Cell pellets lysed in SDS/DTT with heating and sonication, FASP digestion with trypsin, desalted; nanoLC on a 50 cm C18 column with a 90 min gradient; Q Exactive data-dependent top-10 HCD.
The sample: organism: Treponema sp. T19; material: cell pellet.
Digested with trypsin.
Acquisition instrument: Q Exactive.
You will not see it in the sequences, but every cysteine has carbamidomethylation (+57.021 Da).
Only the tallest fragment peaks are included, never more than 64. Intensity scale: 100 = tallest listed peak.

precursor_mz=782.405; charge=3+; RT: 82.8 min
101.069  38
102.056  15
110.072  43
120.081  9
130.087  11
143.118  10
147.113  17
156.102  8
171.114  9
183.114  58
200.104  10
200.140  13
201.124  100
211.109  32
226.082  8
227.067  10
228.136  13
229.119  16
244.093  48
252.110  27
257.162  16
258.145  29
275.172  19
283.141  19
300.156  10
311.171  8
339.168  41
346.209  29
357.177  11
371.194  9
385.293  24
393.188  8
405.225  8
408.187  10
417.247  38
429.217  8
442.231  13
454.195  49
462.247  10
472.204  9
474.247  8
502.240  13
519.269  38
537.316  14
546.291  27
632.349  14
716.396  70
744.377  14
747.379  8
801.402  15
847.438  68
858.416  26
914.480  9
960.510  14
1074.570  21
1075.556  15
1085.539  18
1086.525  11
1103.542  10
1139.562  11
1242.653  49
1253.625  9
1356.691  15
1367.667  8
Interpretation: EVQDLGPLHNPANIMGIEAAQK
Certainty: 99%
Formula: C101H165N29O33S; Calculated mass: 2344.1845 Da; Explained intensity: 74%; Bonds covered: 15 of 21; Protein: Acetate kinase (ackA, A0AA87TG05); Protein positions: 115-136; Residues the ladder does not order: E1-V2, L5-L8, P11-A12, G16-I17
Peak labels: 102.056 [a(1)], 110.072 [imm. H], 130.087 [y(1)-NH3], 143.118 [int. LG-CO], 147.113 [y(1)], 171.114 [int. LG], 200.104 [int. AQ], 200.140 [int. VQ-CO], 201.124 [a(2)], 211.109 [b(2)-H2O], 228.136 [int. VQ], 229.119 [b(2)], 244.093 [int. QD], 252.110 [int. HN], 257.162 [y(2)-H2O], 258.145 [y(2)-NH3], 275.172 [y(2)], 283.141 [int. NPA], 300.156 [int. GIE], 339.168 [b(3)-H2O], 346.209 [y(3)], 357.177 [b(3)], 371.194 [int. GIEA], 405.225 [int. GPLH], 417.247 [y(4)], 454.195 [b(4)-H2O], 462.247 [int. PLHN], 472.204 [b(4)], 546.291 [y(5)], 716.396 [y(7)], 747.379 [y(14) 2+], 847.438 [y(8)], 960.510 [y(9)], 1074.570 [y(10)], 1075.556 [a(10)], 1085.539 [b(10)-H2O], 1086.525 [b(10)-NH3], 1103.542 [b(10)], 1242.653 [y(12)], 1253.625 [b(12)-H2O], 1356.691 [y(13)], 1367.667 [b(13)-H2O]